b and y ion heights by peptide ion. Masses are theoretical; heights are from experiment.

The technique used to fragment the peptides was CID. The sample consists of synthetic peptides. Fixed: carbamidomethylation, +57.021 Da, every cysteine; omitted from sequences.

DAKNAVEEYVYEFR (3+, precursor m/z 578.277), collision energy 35
<pre>
1134.510  1 = y8
1119.532  4 = b10
1020.463  16 = b9
1005.468  3 = y7
876.425  8 = y6
857.400  16 = b8
779.857  6 = b13²⁺
773.880  2 = y12²⁺
728.357  6 = b7
713.362  32 = y5
706.322  16 = b12²⁺
641.801  8 = b11²⁺
617.293  1 = y9²⁺
614.293  100 = y4
599.315  9 = b6
567.759  4 = y8²⁺
560.269  60 = b10²⁺
510.735  32 = b9²⁺
503.237  5 = y7²⁺
500.246  3 = b5
451.230  20 = y3
438.716  9 = y6²⁺
429.209  10 = b4
364.682  2 = b7²⁺
357.184  8 = y5²⁺
322.187  13 = y2
315.166  2 = b3
307.650  5 = y4²⁺
</pre>

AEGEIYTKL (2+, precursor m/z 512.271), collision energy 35
<pre>
952.499  1 = y8
892.441  41 = b8
823.456  100 = y7
766.435  6 = y6
764.346  27 = b7
663.298  16 = b6
637.392  33 = y5
524.308  43 = y4
500.235  29 = b5
476.753  6 = y8²⁺
446.724  39 = b8²⁺
412.232  2 = y7²⁺
387.151  21 = b4
361.245  18 = y3
260.197  16 = y2
258.108  5 = b3
201.087  32 = b2
</pre>

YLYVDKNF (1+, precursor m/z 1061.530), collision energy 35
<pre>
898.467  2 = y7
896.451  100 = b7
785.383  37 = y6
782.408  32 = b6
654.313  40 = b5
622.320  13 = y5
539.286  22 = b4
523.251  25 = y4
440.218  38 = b3
408.224  14 = y3
</pre>

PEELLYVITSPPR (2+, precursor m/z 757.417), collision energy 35
<pre>
1339.714  6 = b12
1287.731  9 = y11
1242.662  3 = b11
1158.688  9 = y10
1145.609  64 = b10
1058.577  31 = b9
1045.604  27 = y9
957.529  32 = b8
932.520  59 = y8
844.445  41 = b7
769.457  43 = y7
745.377  42 = b6
708.890  20 = y12²⁺
670.388  71 = y6
644.369  19 = y11²⁺
582.313  25 = b5
579.848  5 = y10²⁺
557.304  50 = y5
523.306  3 = y9²⁺
469.229  16 = b4
466.764  4 = y8²⁺
456.257  45 = y4
385.232  7 = y7²⁺
369.224  100 = y3
356.145  17 = b3
335.698  3 = y6²⁺
272.172  6 = y2
227.103  6 = b2
</pre>

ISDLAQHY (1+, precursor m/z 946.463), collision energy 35
<pre>
833.379  4 = y7
765.389  100 = b7
746.347  15 = y6
631.320  30 = y5
628.330  12 = b6
518.236  10 = y4
500.271  4 = b5
447.199  7 = y3
429.234  8 = b4
319.140  19 = y2
316.150  3 = b3
</pre>

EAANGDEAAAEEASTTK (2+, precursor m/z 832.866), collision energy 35
<pre>
1393.608  9 = y14
1279.565  34 = y13
1229.492  8 = b13
1222.543  5 = y12
1158.455  12 = b12
1107.516  23 = y11
1029.412  19 = b11
978.474  75 = y10
907.437  100 = y9
900.369  22 = b10
836.400  3 = y8
768.345  3 = y16²⁺
765.362  77 = y7
758.295  12 = b8
732.826  53 = y15²⁺
697.307  20 = y14²⁺
687.258  20 = b7
636.320  39 = y6
558.215  17 = b6
507.277  16 = y5
443.188  2 = b5
436.240  25 = y4
386.167  3 = b4
349.208  12 = y3
272.124  11 = b3
248.160  5 = y2
</pre>

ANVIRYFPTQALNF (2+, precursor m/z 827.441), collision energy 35
<pre>
1374.753  32 = b12
1261.669  15 = b11
1256.642  3 = y10
1190.632  22 = b10
1100.541  6 = y9
1062.573  7 = b9
961.525  7 = b8
937.478  9 = y8
864.473  100 = b7
791.922  7 = y13²⁺
790.409  74 = y7
744.902  52 = b13²⁺
717.404  11 = b6
693.357  3 = y6
687.880  30 = b12²⁺
631.338  29 = b11²⁺
595.819  4 = b10²⁺
592.309  3 = y5
554.341  6 = b5
464.250  5 = y4
432.740  1 = b7²⁺
398.240  2 = b4
393.213  5 = y3
280.129  10 = y2
</pre>

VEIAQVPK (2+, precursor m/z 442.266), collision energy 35
<pre>
784.456  6 = y7
655.414  100 = y6
640.366  7 = b6
542.330  28 = y5
541.298  3 = b5
471.293  5 = y4
413.239  4 = b4
392.732  2 = y7²⁺
343.234  7 = y3
342.202  10 = b3
328.211  4 = y6²⁺
244.166  11 = y2
229.118  54 = b2
</pre>

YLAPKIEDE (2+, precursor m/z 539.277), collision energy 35
<pre>
930.493  5 = b8
914.483  3 = y8
815.466  8 = b7
801.399  100 = y7
730.362  73 = y6
686.424  2 = b6
633.309  2 = y5
573.340  1 = b5
505.214  3 = y4
465.750  6 = b8²⁺
445.245  3 = b4
408.237  1 = b7²⁺
401.203  8 = y7²⁺
392.130  2 = y3
365.685  2 = y6²⁺
348.192  28 = b3
277.155  58 = b2
263.087  4 = y2
</pre>

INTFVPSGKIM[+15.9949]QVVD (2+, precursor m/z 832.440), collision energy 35
<pre>
1332.698  2 = b12
1204.639  4 = b11
1188.629  8 = y11
1089.561  100 = y10
1057.604  4 = b10
992.508  1 = y9
944.520  2 = b9
905.476  2 = y8
816.425  2 = b8
775.898  4 = y14²⁺
765.921  43 = b14²⁺
759.404  3 = b7
720.360  2 = y6
718.876  3 = y13²⁺
716.387  23 = b13²⁺
672.372  1 = b6
668.352  1 = y12²⁺
666.853  5 = b12²⁺
607.276  2 = y5
602.823  1 = b11²⁺
575.319  22 = b5
545.284  2 = y10²⁺
529.306  1 = b10²⁺
476.250  3 = b4
329.182  2 = b3
</pre>